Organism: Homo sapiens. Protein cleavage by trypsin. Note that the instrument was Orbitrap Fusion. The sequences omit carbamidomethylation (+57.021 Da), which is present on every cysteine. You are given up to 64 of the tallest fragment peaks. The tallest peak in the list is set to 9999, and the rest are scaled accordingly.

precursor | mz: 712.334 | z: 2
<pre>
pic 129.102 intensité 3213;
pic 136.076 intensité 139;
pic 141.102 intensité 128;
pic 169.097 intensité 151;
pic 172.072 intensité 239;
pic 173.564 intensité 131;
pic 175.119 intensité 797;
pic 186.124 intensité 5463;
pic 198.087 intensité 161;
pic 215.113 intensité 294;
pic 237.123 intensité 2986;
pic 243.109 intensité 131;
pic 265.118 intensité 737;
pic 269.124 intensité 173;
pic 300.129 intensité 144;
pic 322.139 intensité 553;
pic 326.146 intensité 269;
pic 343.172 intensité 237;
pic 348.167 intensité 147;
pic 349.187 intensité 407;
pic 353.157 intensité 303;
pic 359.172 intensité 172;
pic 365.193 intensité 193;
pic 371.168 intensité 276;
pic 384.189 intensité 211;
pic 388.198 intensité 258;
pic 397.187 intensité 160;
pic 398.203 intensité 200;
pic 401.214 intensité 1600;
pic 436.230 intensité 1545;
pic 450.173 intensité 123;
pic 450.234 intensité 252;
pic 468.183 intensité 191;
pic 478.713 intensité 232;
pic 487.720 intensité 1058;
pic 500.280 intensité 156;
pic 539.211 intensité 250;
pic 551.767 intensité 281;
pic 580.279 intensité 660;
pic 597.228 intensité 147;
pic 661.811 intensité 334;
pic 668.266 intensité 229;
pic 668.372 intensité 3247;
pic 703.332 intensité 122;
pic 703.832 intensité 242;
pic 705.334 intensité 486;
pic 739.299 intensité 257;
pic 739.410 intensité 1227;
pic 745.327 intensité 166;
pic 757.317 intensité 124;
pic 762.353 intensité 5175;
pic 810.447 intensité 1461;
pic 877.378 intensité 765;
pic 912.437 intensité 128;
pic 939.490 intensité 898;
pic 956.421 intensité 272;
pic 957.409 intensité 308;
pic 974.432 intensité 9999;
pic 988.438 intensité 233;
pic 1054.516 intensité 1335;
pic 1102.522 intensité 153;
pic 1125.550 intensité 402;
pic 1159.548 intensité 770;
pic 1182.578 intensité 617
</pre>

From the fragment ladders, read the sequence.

For precursor m/z 712.334 and charge 2+: neutral mass 1422.653 Da.

Stepping through the y ions from the C-terminus, beginning from water plus a proton (19.018):
y1 175.119: +156.101 = R
y2 365.193: +190.074 = W(+3.99)
y3 436.230: +71.037 = A
y? 705.334: +269.104 = an unread stretch
y? 762.353: +57.019 = G
y? 877.378: +115.025 = D
y? 974.432: +97.054 = P
y? 1102.522: +128.090 = K
y? 1159.548: +57.026 = G
Mass difference, last y ion to MH+: 264.11 = maybe T + Y; order not shown

We read the b series from the N-terminus, starting from a proton (1.007):
b2 265.118: +264.111 = maybe T + Y; order not shown
b3 322.139: +57.021 = G
b4 450.234: +128.095 = K
b? 988.438: +538.204 = an unread stretch
Last b ion to whole peptide (MH+, less water): 417.21 = an unread stretch

Combined: <gap 264.111>GKPDG<gap 269.104>AW[Trp->Kynurenin]R. These steps give only the mass of each gap.

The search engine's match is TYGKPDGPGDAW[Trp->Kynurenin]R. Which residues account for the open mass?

TY accounts for the 264.111 gap (calc. 264.111).
PGD accounts for the 269.104 gap (calc. 269.101).
Peptide mass: 1422.653 Da (calculated).

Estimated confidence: 90%
Peak identities: 175.119 (y1) | 365.193 (y2) | 436.230 (y3) | 705.334 (y6) | 762.353 (y7) | 877.378 (y8) | 974.432 (y9) | 487.720 (y9²⁺) | 1102.522 (y10) | 551.767 (y10²⁺) | 1159.548 (y11) | 580.279 (y11²⁺) | 661.811 (y12²⁺) | 265.118 (b2) | 322.139 (b3) | 450.234 (b4) | 988.438 (b10) | 348.167 (y2-NH3) | 745.327 (y7-NH3) | 956.421 (y9-H2O) | 957.409 (y9-NH3) | 478.713 (y9-H2O²⁺) | 237.123 (a2) | 703.332 (p-H2O²⁺) | 186.124 (internal-GK) | 349.187 (internal-YGK) | 398.203 (internal-GKPD) | 539.211 (internal-PDGPGD) | 136.076 (imm Y)